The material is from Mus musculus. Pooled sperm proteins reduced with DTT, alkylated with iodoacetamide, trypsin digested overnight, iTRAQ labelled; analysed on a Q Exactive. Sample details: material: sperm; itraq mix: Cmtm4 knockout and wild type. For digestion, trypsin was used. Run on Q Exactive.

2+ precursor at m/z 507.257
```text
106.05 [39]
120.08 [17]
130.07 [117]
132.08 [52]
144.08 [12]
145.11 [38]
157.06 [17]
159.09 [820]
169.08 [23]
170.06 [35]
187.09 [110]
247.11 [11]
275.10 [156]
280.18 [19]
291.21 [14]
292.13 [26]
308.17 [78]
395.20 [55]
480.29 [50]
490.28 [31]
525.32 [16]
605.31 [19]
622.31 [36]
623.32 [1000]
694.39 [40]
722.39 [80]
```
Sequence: [iTRAQ4plex]-YSLDVWS, probability 0.98
From protein: NADPH--cytochrome P450 reductase (Por, P37040); Position in protein: 672-678; Organism: Mus musculus; Precursor neutral mass: 1012.499 Da
Fragment assignments:
```text
106.05 [39] (y1)
120.08 [17] (unassigned)
130.07 [117] (unassigned)
132.08 [52] (unassigned)
144.08 [12] (unassigned)
145.11 [38] (cleaved tag)
157.06 [17] (unassigned)
159.09 [820] (imm(W))
169.08 [23] (unassigned)
170.06 [35] (unassigned)
187.09 [110] (unassigned)
247.11 [11] (unassigned)
275.10 [156] (unassigned)
280.18 [19] (a1)
291.21 [14] (unassigned)
292.13 [26] (y2)
308.17 [78] (b1)
395.20 [55] (b2)
480.29 [50] (a3)
490.28 [31] (b3-H2O)
525.32 [16] (unassigned)
605.31 [19] (b4-H2O)
622.31 [36] (unassigned)
623.32 [1000] (b4)
694.39 [40] (a5)
722.39 [80] (b5)
```